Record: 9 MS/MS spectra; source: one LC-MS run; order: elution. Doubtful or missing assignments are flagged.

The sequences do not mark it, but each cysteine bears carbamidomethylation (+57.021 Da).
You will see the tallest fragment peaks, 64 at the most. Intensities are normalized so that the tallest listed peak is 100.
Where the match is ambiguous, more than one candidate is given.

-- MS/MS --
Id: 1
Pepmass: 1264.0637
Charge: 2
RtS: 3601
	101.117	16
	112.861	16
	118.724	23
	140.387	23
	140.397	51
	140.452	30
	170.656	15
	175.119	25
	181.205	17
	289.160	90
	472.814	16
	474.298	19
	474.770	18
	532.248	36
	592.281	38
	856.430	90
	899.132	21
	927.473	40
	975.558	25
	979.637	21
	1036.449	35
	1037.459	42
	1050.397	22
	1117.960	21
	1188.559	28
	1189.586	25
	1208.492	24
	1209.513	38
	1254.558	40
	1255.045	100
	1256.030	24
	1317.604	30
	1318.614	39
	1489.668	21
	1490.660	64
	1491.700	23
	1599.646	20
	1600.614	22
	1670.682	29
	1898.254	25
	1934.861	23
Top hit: KYGQDACNVGDEGGFAPNIQDNR picked at isotope +2
Probability correct: 90%
Assignments: 175.119 = y1, 289.160 = y2, 532.248 = y4, 592.281 = b5, 856.430 = y7, 927.473 = y8, 1036.449 = b9, 1037.459 = b9 13C, 1188.559 = y11, 1208.492 = b11, 1254.558 = p-NH3++, 1317.604 = y12, 1318.614 = y12 13C, 1489.668 = y14, 1490.660 = y14 13C

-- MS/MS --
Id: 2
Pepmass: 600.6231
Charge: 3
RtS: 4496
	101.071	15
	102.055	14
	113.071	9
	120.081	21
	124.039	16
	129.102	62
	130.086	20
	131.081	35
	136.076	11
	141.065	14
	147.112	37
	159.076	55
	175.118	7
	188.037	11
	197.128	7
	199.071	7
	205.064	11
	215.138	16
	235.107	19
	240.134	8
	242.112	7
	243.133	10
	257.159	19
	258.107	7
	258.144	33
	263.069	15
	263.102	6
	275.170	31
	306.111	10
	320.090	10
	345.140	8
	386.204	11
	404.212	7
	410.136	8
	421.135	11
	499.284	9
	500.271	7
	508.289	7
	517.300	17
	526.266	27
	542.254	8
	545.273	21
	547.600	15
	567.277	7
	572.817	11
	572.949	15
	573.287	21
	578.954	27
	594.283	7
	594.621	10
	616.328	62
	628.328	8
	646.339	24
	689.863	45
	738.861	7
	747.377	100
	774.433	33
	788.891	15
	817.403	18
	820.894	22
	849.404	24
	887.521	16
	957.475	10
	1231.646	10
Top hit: TGM[+15.9949]DFSEQIKELEQK picked at isotope +1
Probability correct: 99%
Assignments: 101.071 = imm Q, 102.055 = imm E, 120.081 = imm F, 129.102 = y1-H2O, 130.086 = y1-NH3, 131.081 = a2, 141.065 = b2-H2O, 147.112 = y1, 159.076 = b2, 205.064 = internal GM[+15.9949], 215.138 = internal EL-CO, 235.107 = internal FS, 242.112 = b3-CH4SO, 243.133 = internal EL, 257.159 = y2-H2O, 258.107 = internal EQ, 258.144 = y2-NH3, 263.069 = internal M[+15.9949]D, 263.102 = internal DF, 275.170 = y2, 306.111 = b3, 320.090 = internal GM[+15.9949]D, 345.140 = internal SEQ, 386.204 = y3-H2O, 404.212 = y3, 410.136 = internal M[+15.9949]DF, 421.135 = b4, 499.284 = y4-H2O, 500.271 = y4-NH3, 508.289 = y8++, 517.300 = y4, 547.600 = y13+++, 572.817 = y9++, 578.954 = p-CH4SO+++, 594.283 = p-H2O+++, 594.621 = p-H2O+++ 13C, 616.328 = y10++, 628.328 = y5-H2O, 646.339 = y5, 689.863 = y11++, 738.861 = y12-NH3++, 747.377 = y12++, 774.433 = y6, 788.891 = y13-CH4SO++, 817.403 = y14-CH4SO++, 820.894 = y13++, 849.404 = y14++, 887.521 = y7, 1231.646 = y10

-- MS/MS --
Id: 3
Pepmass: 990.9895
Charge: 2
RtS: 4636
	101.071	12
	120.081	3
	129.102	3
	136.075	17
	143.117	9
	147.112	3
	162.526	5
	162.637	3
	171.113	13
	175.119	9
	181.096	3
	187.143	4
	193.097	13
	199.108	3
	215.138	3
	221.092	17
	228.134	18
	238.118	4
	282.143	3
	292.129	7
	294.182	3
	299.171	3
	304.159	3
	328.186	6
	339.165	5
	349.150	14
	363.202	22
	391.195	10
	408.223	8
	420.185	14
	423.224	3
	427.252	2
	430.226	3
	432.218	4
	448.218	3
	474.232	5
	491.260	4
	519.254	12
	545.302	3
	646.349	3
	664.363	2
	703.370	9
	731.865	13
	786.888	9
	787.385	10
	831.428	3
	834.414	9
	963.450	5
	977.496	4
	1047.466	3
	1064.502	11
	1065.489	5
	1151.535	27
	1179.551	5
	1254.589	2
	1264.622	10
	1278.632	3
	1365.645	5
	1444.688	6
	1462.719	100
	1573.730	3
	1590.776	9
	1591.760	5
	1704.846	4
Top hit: AVGYQPTLSTEMGTLQER
Probability correct: 99%
Assignments: 101.071 = imm Q, 136.075 = imm Y, 143.117 = a2, 171.113 = b2, 175.119 = y1, 181.096 = internal PT-H2O, 187.143 = internal TL-CO, 193.097 = internal GY-CO, 199.108 = internal PT, 215.138 = internal TL, 221.092 = internal GY, 228.134 = b3, 292.129 = internal YQ, 304.159 = y2, 349.150 = internal GYQ, 363.202 = a4, 391.195 = b4, 432.218 = y3, 448.218 = internal VGYQ, 491.260 = a5, 519.254 = b5, 545.302 = y4, 646.349 = y5, 703.370 = y6, 731.865 = y13++, 786.888 = y14-H2O++, 787.385 = y14-NH3++, 834.414 = y7, 963.450 = y8, 1047.466 = y9-NH3, 1064.502 = y9, 1151.535 = y10, 1264.622 = y11, 1444.688 = y13-H2O, 1462.719 = y13, 1573.730 = y14-NH3, 1590.776 = y14

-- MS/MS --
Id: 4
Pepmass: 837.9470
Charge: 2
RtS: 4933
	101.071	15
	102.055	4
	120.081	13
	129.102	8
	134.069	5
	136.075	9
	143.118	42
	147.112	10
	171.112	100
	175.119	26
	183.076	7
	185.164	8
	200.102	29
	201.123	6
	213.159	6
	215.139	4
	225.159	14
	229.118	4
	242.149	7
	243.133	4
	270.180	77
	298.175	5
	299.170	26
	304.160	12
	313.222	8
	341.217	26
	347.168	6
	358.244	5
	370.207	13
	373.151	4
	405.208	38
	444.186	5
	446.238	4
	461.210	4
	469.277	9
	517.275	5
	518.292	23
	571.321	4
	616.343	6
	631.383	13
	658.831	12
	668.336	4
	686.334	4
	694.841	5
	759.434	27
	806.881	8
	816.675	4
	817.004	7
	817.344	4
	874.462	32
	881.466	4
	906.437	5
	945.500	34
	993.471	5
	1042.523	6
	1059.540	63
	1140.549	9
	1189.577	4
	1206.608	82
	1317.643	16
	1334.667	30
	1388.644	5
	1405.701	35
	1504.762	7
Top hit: AVVAQFNADQLLTER
Probability correct: 99%
Assignments: 101.071 = imm Q, 102.055 = imm E, 120.081 = imm F, 143.118 = a2, 171.112 = b2, 175.119 = y1, 200.102 = internal AQ, 215.139 = internal LT, 242.149 = internal QL, 270.180 = b3, 299.170 = internal VAQ, 304.160 = y2, 313.222 = a4, 341.217 = b4, 347.168 = internal AQF, 405.208 = y3, 446.238 = internal VAQF, 461.210 = internal AQFN, 469.277 = b5, 518.292 = y4, 616.343 = b6, 658.831 = y11-H2O++, 694.841 = y12-NH3++, 759.434 = y6, 874.462 = y7, 945.500 = y8, 1042.523 = y9-NH3, 1059.540 = y9, 1189.577 = y10-NH3, 1206.608 = y10, 1317.643 = y11-NH3, 1334.667 = y11, 1405.701 = y12, 1504.762 = y13

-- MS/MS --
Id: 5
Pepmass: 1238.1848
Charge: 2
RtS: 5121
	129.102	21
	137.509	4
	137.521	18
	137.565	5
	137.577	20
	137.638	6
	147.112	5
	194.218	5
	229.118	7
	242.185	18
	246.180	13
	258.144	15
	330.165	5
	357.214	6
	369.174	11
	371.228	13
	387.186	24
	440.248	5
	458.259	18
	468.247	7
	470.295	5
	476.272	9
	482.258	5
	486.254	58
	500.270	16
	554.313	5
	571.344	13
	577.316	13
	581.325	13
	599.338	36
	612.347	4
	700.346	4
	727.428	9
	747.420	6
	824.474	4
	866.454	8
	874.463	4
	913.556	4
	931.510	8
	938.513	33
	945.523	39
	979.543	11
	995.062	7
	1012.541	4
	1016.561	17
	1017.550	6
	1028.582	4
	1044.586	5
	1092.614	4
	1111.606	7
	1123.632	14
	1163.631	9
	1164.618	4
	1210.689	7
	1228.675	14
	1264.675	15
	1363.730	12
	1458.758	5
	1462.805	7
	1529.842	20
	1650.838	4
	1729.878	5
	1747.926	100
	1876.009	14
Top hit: VETGVIKPGMVVTFAPTGLTTEVK picked at isotope +1
Probability correct: 99%
Assignments: 129.102 = y1-H2O, 147.112 = y1, 229.118 = b2, 242.185 = internal IK, 246.180 = y2, 258.144 = internal TGV, 330.165 = b3, 357.214 = y3-H2O, 369.174 = b4-H2O, 371.228 = internal TGVI, 387.186 = b4, 458.259 = y4-H2O, 468.247 = b5-H2O, 476.272 = y4, 486.254 = b5, 571.344 = a6, 577.316 = y5, 581.325 = b6-H2O, 599.338 = b6, 727.428 = b7, 747.420 = y7, 824.474 = b8, 874.463 = y17++, 938.513 = y18++, 945.523 = y9, 995.062 = y19++, 1012.541 = b10, 1016.561 = y10, 1044.586 = y20++, 1111.606 = b11, 1123.632 = y22++, 1163.631 = y11, 1164.618 = b23++, 1210.689 = b12, 1228.675 = p-H2O++, 1264.675 = y12, 1363.730 = y13, 1462.805 = y14, 1529.842 = b15, 1747.926 = y17, 1876.009 = y18

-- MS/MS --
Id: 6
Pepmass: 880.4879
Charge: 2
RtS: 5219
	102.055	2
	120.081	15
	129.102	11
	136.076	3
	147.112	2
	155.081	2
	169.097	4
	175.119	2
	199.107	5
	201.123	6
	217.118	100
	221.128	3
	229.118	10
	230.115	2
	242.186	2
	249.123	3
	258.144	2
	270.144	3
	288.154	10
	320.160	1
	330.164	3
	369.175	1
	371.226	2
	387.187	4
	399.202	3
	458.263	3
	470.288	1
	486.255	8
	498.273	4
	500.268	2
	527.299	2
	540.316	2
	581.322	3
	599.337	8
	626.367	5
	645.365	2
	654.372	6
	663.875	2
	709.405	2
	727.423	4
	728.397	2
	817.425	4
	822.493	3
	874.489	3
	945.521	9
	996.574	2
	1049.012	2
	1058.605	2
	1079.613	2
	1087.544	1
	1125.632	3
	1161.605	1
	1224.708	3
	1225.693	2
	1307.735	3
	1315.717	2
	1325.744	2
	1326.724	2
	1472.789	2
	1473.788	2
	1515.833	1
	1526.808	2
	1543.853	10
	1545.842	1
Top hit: VETGVIKPGMLVTFAPT
Probability correct: 99%
Assignments: 102.055 = y1-H2O, 120.081 = imm F, 155.081 = internal PG, 169.097 = internal AP, 199.107 = y2-H2O, 201.123 = a2, 217.118 = y2, 221.128 = internal TF-CO, 229.118 = b2, 242.186 = internal IK, 249.123 = internal TF, 258.144 = internal TGV, 270.144 = y3-H2O, 288.154 = y3, 320.160 = internal TFA, 330.164 = b3, 369.175 = b4-H2O, 371.226 = internal TGVI, 387.187 = b4, 399.202 = internal PGML, 458.263 = a5, 486.255 = b5, 498.273 = internal PGMLV, 581.322 = y11++, 599.337 = b6, 654.372 = b13-H2O++, 728.397 = b14-NH3++, 1125.632 = b11, 1224.708 = b12, 1307.735 = b13-H2O, 1325.744 = b13, 1543.853 = b15

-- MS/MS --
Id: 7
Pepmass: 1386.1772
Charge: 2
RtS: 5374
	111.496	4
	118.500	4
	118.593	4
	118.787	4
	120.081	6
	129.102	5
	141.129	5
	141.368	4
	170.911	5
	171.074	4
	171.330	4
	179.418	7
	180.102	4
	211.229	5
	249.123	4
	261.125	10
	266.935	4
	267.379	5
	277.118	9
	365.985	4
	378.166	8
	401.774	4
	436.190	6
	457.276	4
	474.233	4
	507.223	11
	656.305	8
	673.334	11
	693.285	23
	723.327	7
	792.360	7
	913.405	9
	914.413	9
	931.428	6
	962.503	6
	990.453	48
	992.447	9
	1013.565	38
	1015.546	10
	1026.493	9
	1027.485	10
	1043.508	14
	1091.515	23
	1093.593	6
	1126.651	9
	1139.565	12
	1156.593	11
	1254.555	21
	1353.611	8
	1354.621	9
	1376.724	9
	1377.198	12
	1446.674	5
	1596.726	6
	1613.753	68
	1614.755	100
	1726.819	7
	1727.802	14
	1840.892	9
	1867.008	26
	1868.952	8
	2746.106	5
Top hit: LM[+15.9949]INNAQELLPYVYTPTVGEACEK picked at isotope +2
Probability correct: 99%
Assignments: 129.102 = y1-H2O, 261.125 = b2, 436.190 = y3, 507.223 = y4, 656.305 = b6-NH3, 673.334 = b6, 693.285 = y6, 792.360 = y7, 913.405 = b8-NH3, 914.413 = b8-NH3 13C, 990.453 = y9, 1026.493 = b9-NH3, 1043.508 = b9, 1091.515 = y10, 1139.565 = b10-NH3, 1156.593 = b10, 1254.555 = y11, 1353.611 = y12, 1354.621 = y12 13C, 1596.726 = y14-NH3, 1613.753 = y14, 1614.755 = y14 13C, 1726.819 = y15

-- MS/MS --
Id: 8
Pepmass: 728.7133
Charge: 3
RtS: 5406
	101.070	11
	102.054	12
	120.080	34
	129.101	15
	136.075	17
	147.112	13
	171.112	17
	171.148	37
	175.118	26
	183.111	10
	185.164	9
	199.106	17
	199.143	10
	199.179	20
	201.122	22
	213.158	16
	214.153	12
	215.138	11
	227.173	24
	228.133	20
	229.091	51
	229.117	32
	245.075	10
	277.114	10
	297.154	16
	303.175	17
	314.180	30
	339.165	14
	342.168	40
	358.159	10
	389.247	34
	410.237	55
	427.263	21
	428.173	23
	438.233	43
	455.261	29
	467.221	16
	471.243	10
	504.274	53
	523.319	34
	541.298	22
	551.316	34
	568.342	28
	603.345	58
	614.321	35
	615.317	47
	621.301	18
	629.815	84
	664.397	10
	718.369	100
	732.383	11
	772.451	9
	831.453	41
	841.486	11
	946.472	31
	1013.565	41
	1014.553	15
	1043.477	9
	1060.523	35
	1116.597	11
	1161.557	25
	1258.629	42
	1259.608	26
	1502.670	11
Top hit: GGNLLLLDEPTNDLDVDTLR picked at isotope +1
Probability correct: 99%
Assignments: 102.054 = imm E, 171.112 = internal PT-CO, 175.118 = y1, 199.106 = internal PT, 199.179 = internal LL-CO, 201.122 = internal LD-CO, 215.138 = internal TL, 227.173 = internal LL, 228.133 = internal NL, 229.091 = b3, 229.117 = internal LD, 245.075 = internal DE, 358.159 = internal LDE, 389.247 = y3, 427.263 = a5, 428.173 = internal PTND, 438.233 = b5-NH3, 455.261 = b5, 471.243 = internal LLDE, 504.274 = y4, 551.316 = b6-NH3, 568.342 = b6, 603.345 = y5, 621.301 = y11-NH3++, 629.815 = y11++, 664.397 = b7-NH3, 718.369 = y6, 831.453 = y7, 946.472 = y8, 1043.477 = y9-NH3, 1060.523 = y9, 1161.557 = y10, 1258.629 = y11, 1502.670 = y13

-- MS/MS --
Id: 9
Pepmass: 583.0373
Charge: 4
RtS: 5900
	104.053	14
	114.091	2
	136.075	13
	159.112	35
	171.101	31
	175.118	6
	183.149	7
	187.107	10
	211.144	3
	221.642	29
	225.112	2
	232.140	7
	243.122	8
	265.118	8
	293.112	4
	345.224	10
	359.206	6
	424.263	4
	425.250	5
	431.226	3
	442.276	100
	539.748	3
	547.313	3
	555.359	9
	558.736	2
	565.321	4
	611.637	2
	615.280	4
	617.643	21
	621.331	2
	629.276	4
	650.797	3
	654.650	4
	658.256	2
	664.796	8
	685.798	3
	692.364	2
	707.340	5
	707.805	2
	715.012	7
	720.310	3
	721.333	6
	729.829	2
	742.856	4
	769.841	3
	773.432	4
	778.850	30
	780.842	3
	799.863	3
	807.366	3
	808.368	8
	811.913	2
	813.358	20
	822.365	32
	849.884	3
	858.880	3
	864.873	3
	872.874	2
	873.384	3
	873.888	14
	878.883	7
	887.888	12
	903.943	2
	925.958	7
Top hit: SVYEPMQTGLIAIDSMIPIGR with a calcium ion in place of two protons (+37.947 Da); the site is not settled
Probability correct: 40%
Assignments: 104.053 = imm M, 136.075 = imm Y, 159.112 = a2, 175.118 = y1, 183.149 = internal IP-CO, 187.107 = b2, 211.144 = internal IP, 221.642 = y4++, 232.140 = y2, 265.118 = internal YE-CO, 293.112 = internal YE, 345.224 = y3, 424.263 = y4-H2O, 425.250 = y4-NH3, 442.276 = y4, 555.359 = y5, 773.432 = y7, 811.913 = y15++, 925.958 = y17++

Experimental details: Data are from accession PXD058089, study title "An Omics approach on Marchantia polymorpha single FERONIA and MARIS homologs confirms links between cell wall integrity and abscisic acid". Sample: Marchantia polymorpha. The study compares Marchantia polymorpha knock-down mutants of the FERONIA homolog (Mpfer-1) and the MARIS homolog (Mpmri-1) with wild-type Tak-1 and Tak-2 by transcriptomics and proteomics. It asks how these cell wall integrity components regulate defense and abscisic acid responses. Thalli with rhizoids ground, urea/DTT extraction, chloroform-methanol precipitation, trypsin digest; pooled library SCX StageTip fractionation; EASY-nLC 1200 C18 nanoLC, Q Exactive Plus, data-dependent Top15 HCD. Experimental condition: run type: fraction series; material: thallus with rhizoids; pooled conditions: Tak-1, Tak-2, Mpfer-1, Mpmri-1; extract: strong cation exchange fractionation; fraction: SCX fraction 6. Digestion: trypsin. For these measurements the instrument was Q Exactive Plus and fragmentation was done by HCD.